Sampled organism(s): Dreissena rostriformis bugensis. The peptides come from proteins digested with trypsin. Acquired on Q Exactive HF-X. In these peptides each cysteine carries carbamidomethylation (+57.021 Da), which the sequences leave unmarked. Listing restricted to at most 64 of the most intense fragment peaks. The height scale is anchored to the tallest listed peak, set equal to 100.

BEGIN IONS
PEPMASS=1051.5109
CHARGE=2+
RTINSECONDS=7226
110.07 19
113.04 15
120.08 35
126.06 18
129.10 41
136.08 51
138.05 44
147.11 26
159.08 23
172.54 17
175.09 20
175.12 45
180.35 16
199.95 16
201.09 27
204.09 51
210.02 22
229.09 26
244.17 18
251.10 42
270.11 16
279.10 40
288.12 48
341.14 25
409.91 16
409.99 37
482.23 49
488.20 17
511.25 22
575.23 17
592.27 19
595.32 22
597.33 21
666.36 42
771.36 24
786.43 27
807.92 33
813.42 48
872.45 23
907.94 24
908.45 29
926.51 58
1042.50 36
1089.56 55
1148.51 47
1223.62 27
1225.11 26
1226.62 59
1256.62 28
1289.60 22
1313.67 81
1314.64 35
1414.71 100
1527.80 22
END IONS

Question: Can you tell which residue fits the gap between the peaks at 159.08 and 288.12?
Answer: The spacing of 129.04 matches glutamate (E), whose residue mass is 129.04.

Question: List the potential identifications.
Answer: TGEAESITSHYLFALGSYR [0.99]

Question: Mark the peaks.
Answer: 110.07: H immonium; 120.08: F immonium; 136.08: Y immonium; 159.08: b2; 175.12: y1; 201.09: EA internal; 251.10: SY internal; 270.11: b3-H2O; 288.12: b3; 341.14: b4-H2O; 482.23: y4; 488.20: b5; 575.23: b6; 595.32: y5; 666.36: y6; 771.36: b8-H2O; 807.92: y14²⁺; 813.42: y7; 872.45: y15²⁺; 926.51: y8; 1042.50: precursor-H2O²⁺; 1089.56: y9; 1226.62: y10; 1289.60: b12; 1313.67: y11; 1414.71: y12; 1527.80: y13

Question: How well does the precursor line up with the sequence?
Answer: -2.1 ppm, based on a calculated m/z of 1051.5131.

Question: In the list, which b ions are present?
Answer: b2, b3, b5, b6 and b12.

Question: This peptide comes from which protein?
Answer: ER lumen protein-retaining receptor (DPMN_035285, A0A9D4RMR9, Dreissena polymorpha), residues 141 to 159.